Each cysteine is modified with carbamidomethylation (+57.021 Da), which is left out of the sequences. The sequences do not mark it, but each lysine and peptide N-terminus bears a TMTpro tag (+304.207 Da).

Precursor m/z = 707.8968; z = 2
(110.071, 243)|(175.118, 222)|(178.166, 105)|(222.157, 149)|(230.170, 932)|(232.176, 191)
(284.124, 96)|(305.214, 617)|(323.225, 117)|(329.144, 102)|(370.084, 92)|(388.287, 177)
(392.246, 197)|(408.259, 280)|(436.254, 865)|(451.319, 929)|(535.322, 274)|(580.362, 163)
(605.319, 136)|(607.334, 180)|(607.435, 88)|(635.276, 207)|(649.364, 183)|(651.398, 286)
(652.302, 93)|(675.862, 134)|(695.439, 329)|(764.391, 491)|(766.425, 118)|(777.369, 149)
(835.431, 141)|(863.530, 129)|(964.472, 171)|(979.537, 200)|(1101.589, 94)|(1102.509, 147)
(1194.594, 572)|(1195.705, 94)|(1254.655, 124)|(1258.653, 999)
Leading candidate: MVNDAEK
Conf.: high
Modified residues: only the fixed ones; Chemical formula: C48[13C]14H105N11[15N]4O19S; Intensity explained: 45%; Bonds covered: 6 of 6; Organism: Mus musculus
Labelled peaks:
(110.071, 243) = ?|(175.118, 222) = ?|(178.166, 105) = ?|(222.157, 149) = ?|(230.170, 932) = ?|(232.176, 191) = ?
(284.124, 96) = ?|(305.214, 617) = tag ion|(323.225, 117) = ?|(329.144, 102) = int(VND)|(370.084, 92) = ?|(388.287, 177) = ?
(392.246, 197) = ?|(408.259, 280) = a(1)|(436.254, 865) = b(1)|(451.319, 929) = y(1)|(535.322, 274) = b(2)|(580.362, 163) = y(2)
(605.319, 136) = ?|(607.334, 180) = ?|(607.435, 88) = ?|(635.276, 207) = ?|(649.364, 183) = b(3)|(651.398, 286) = y(3)
(652.302, 93) = ?|(675.862, 134) = ?|(695.439, 329) = ?|(764.391, 491) = b(4)|(766.425, 118) = y(4)|(777.369, 149) = ?
(835.431, 141) = b(5)|(863.530, 129) = ?|(964.472, 171) = b(6)|(979.537, 200) = y(6)|(1101.589, 94) = ?|(1102.509, 147) = ?
(1194.594, 572) = ?|(1195.705, 94) = ?|(1254.655, 124) = ?|(1258.653, 999) = ?

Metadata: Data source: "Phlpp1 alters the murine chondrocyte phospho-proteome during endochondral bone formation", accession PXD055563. Source organism: Mus musculus. Protease for the digest: trypsin. These spectra were measured on Orbitrap Fusion Lumos.